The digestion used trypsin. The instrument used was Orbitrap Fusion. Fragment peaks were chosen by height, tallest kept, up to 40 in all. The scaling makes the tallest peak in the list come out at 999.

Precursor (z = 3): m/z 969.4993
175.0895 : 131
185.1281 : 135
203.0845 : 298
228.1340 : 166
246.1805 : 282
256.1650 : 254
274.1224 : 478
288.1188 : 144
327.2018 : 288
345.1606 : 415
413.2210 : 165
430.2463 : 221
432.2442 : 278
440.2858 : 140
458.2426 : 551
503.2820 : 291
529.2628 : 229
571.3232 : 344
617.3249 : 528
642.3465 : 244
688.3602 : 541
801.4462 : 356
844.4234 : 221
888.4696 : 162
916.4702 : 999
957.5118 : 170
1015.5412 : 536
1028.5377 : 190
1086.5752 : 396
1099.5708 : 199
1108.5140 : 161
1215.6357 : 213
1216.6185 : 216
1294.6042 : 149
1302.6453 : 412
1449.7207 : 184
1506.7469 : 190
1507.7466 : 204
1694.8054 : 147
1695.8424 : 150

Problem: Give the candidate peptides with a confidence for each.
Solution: {"AMAALLSGEIAALSTGFSEAVDLANAGEVK": 0.99}

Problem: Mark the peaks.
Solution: 246.18 y2+ | 432.24 y4+ | 503.28 y5+ | 617.32 y6+ | 688.36 y7+ | 801.45 y8+ | 916.47 y9+ | 1015.54 y10+ | 1086.58 y11+ | 1215.64 y12+ | 1302.65 y13+ | 1449.72 y14+ | 1506.75 y15+ | 1694.81 y17+ | 203.08 b2+ | 274.12 b3+ | 345.16 b4+ | 458.24 b5+ | 571.32 b6+ | 844.42 b9+ | 957.51 b10+ | 1028.54 b11+ | 1099.57 b12+ | 1216.62 y25-NH3++ | 175.09 a2+ | 430.25 a5+ | 185.13 internal AL | 256.17 internal AAL | 288.12 internal SEA | 1507.75 y15+ isotope

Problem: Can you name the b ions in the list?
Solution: b2, b3, b4, b5, b6, b9, b10, b11 and b12.

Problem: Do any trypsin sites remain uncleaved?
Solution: No.

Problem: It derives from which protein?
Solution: Bordetella uptake gene family protein (SPO0186, Q5LWY4, Ruegeria pomeroyi), residues 195 to 224.

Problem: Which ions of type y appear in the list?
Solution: y2, y4, y5, y6, y7, y8, y9, y10, y11, y12, y13, y14, y15 and y17.